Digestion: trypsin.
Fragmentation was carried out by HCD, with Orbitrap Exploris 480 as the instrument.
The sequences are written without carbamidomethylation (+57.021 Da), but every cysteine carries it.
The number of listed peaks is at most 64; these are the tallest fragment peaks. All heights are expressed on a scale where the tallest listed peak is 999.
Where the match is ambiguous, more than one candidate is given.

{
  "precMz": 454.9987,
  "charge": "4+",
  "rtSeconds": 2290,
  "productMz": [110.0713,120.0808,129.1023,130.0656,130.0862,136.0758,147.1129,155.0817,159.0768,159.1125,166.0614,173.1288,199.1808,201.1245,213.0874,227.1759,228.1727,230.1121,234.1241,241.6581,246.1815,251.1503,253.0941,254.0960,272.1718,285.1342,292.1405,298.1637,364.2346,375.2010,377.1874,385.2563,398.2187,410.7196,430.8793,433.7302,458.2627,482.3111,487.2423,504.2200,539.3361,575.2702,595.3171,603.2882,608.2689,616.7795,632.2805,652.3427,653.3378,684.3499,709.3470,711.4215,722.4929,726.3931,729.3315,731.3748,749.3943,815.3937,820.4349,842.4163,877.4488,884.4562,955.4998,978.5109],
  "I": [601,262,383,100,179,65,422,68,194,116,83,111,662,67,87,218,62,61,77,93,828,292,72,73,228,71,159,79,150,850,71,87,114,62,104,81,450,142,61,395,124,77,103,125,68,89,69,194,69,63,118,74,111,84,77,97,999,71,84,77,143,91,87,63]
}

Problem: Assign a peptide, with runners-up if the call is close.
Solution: ILLHFSQTGAPGHPDVK
Conf.: near certain

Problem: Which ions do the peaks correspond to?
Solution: [(749.3943, "y7"), (375.2010, "y7++"), (246.1815, "y2"), (199.1808, "a2"), (110.0713, "immonium H"), (458.2627, "y4"), (147.1129, "y1"), (504.2200, "int. PGHPD"), (129.1023, "y1-H2O"), (251.1503, "int. LH"), (120.0808, "immonium F"), (227.1759, "b2"), (159.0768, "int. TG"), (652.3427, "y6"), (130.0862, "y1-NH3"), (292.1405, "int. PGH"), (364.2346, "int. LLH"), (877.4488, "y9"), (603.2882, "int. PGHPDV"), (398.2187, "int. LHF"), (595.3171, "y5"), (213.0874, "int. PD"), (820.4349, "y8"), (298.1637, "y5++"), (711.4215, "b6"), (285.1342, "int. HF"), (155.0817, "int. PG"), (228.1727, "y2-H2O"), (410.7196, "y8++"), (230.1121, "int. QT")]

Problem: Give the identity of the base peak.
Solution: The signal at m/z 749.3943 is annotated y7: the last 7 residues (PGHPDVK), charge 1+.